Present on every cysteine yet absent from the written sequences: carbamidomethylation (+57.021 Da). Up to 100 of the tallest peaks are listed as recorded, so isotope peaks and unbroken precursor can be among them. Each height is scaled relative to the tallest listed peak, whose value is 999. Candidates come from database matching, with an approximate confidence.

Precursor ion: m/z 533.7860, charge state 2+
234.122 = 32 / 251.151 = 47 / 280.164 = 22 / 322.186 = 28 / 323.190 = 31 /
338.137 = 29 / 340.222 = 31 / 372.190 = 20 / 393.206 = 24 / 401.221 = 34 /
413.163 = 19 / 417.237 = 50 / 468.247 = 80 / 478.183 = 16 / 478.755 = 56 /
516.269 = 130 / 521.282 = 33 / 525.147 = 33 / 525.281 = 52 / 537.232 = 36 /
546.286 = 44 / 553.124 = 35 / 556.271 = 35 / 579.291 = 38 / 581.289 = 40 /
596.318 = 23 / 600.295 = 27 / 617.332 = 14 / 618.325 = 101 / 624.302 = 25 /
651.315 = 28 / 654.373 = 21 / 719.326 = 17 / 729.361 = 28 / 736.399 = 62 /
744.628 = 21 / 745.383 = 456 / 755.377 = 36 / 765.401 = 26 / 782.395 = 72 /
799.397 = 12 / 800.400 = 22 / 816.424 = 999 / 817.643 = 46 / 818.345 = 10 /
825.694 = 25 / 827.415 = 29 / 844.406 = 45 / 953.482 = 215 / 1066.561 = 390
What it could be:
1. LHAQAELER [99%]
Mods: none
Molecular formula: C45H75N15O15
Calculated mass: 1065.5567 Da
Matched intensity: 65%
Cleavages seen: 6 of 8
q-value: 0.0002
Source protein: Syncoilin (SYNC, Q9H7C4)
Protein positions: 224-232
Species: Homo sapiens
Order taken from the database: L7-R9
Fragment ions: b2 251.151; b3 322.186; y3 417.237; y8-18^2 468.247; b5 521.282; prec-17^2 525.281; y4 546.286; y5-17 600.295; y5 617.332; y6 745.383; y7-17 799.397; y7 816.424; y8 953.482; prec 1066.561

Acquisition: Sample organism: Homo sapiens. The study examines how metabolic syndrome relates to restenosis after stenting in peripheral arterial disease, profiling the proteome and lysine 2-hydroxyisobutyrylation (Khib) in human femoral artery tissue. Whole-proteome and Khib-modified peptide analyses were performed on restenotic vessels from patients with and without metabolic syndrome. Cleaved with trypsin. The instrument used was timsTOF Pro. The software merged each recognised isotope cluster into one peak at charge 1.